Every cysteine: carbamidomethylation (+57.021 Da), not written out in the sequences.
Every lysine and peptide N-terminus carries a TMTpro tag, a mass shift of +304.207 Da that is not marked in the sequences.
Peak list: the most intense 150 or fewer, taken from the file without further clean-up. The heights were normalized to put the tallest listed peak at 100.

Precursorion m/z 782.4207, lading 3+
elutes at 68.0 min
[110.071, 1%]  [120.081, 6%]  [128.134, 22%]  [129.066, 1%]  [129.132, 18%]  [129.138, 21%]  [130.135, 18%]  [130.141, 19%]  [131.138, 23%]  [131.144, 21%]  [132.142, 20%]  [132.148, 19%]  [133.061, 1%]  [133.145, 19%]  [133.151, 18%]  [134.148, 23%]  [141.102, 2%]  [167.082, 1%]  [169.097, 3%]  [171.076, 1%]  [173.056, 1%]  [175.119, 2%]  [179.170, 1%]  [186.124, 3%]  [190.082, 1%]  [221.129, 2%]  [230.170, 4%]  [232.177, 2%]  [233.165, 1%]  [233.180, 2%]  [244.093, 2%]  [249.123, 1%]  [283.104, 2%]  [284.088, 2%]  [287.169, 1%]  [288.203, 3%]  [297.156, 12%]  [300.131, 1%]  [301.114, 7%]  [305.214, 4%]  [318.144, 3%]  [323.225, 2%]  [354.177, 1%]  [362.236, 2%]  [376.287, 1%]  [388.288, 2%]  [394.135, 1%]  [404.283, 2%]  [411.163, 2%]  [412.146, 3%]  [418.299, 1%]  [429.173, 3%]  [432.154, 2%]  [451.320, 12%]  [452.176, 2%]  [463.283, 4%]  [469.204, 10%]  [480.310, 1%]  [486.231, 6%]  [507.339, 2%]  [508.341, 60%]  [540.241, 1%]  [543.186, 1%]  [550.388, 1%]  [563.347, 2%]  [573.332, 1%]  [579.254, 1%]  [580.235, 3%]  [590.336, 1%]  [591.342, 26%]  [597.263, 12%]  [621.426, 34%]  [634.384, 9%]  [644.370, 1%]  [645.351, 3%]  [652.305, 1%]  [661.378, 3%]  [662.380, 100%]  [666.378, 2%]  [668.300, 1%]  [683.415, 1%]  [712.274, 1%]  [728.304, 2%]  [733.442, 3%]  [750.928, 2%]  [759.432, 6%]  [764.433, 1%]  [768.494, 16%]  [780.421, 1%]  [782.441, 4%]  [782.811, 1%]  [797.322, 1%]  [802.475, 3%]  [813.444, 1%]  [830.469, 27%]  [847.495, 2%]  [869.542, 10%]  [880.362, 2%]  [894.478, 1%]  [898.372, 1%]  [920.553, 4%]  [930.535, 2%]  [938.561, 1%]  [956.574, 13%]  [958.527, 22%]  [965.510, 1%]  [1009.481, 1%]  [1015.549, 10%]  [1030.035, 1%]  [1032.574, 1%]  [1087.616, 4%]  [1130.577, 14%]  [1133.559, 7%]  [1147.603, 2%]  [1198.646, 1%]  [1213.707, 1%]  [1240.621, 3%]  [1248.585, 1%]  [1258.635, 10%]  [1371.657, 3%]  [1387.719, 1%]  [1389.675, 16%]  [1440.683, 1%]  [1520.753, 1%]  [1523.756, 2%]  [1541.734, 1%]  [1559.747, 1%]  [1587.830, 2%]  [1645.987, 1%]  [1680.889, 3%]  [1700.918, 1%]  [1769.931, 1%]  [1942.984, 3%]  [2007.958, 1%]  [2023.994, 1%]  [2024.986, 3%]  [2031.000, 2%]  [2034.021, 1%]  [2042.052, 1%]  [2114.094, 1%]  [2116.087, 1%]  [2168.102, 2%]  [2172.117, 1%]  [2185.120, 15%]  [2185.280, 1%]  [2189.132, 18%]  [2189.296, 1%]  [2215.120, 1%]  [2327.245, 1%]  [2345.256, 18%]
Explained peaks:
451.320	y_1 +K
508.341	y_2 +G
621.426	y_3 +L
768.494	y_4 +F
869.542	y_5 +T
956.574	y_6 +S
1087.616	y_7 +M
1387.719	y_10 +GDQ
362.236	b_1 +G
463.283	b_2 +T
591.342	b_3 +Q
662.380	b_4 +A
759.432	b_5 +P
830.469	b_6 +A
958.527	b_7 +Q
1015.549	b_8 +G
1130.577	b_9 +D
1258.635	b_10 +Q
1389.675	b_11 +M
938.561	y_6-H2O
1198.646	y_8-NH3
573.332	b_3-H2O
644.370	b_4-H2O
645.351	b_4-NH3
813.444	b_6-NH3
1240.621	b_10-H2O
1371.657	b_11-H2O
1559.747	b_13-H2O
563.347	a_3
634.384	a_4
802.475	a_6
930.535	a_7
2345.256	parent
141.102	internal AP-CO
169.097	internal AP
173.056	internal GD
221.129	internal TF-CO
244.093	internal DQ
249.123	internal TF
297.156	internal QAP
301.114	internal QGD
354.177	internal PAQG
429.173	internal QGDQ
432.154	internal GDQM
469.204	internal PAQGD
597.263	internal PAQGDQ
120.081	immonium F
305.214	whole tag
128.134	reporter
129.132	reporter
129.138	reporter
130.135	reporter
130.141	reporter
131.138	reporter
131.144	reporter
132.142	reporter
132.148	reporter
133.145	reporter
133.151	reporter
134.148	reporter
First choice: GTQAPAQGDQMSTFLGK, high, 99%
Modifications: only the fixed ones
Formula: C89[13C]14H167N23[15N]4O32S
Calculated monoisotopic mass: 2344.2342 Da
Precursor error: +2.6 ppm
Share of listed intensity explained: 81%
Cleavages seen: 16 of 16
Residues the ladder does not order: none

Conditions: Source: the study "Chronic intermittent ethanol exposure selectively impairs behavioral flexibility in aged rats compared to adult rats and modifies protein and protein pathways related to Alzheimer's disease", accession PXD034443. organism=Rattus norvegicus. Experimental condition: material: hippocampus; time: aged (70 weeks old at start); tmt mix: ethanol gavage and water gavage rats; fraction: 6. Proteins were cut into peptides with trypsin. Measurements were performed with Q Exactive HF as the instrument.